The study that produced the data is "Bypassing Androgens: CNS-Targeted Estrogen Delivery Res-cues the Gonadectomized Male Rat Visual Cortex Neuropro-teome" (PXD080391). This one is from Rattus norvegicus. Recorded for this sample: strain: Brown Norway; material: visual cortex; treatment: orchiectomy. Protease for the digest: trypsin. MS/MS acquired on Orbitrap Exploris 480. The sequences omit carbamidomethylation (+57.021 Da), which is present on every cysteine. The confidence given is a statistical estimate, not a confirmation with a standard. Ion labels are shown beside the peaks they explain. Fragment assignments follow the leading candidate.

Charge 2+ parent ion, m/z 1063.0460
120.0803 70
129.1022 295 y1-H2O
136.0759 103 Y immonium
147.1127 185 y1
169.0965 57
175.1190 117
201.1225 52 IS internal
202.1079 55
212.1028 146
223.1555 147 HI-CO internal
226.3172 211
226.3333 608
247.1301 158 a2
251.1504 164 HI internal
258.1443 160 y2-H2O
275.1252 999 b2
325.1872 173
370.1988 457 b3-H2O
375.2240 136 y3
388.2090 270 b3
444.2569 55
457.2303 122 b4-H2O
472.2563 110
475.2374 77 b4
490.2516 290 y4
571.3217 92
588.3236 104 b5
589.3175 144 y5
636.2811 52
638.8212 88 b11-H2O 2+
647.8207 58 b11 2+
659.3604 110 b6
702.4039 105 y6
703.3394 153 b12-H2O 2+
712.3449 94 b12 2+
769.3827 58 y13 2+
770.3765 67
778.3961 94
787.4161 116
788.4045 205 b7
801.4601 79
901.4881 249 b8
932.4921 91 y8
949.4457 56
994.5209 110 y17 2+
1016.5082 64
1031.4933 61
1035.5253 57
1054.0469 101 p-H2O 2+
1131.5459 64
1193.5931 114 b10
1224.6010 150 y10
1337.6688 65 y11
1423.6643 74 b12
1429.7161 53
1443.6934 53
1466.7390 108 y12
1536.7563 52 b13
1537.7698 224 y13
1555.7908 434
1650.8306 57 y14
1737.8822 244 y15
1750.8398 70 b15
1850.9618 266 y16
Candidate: HHISIAEIYETELVDVEK [99%]
PTMs: none
Elemental formula: C95H149N23O32
Explained intensity: 70%
Bonds covered: 15 of 17
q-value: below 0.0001
Species: Rattus norvegicus
Measured neutral mass: 2124.077 Da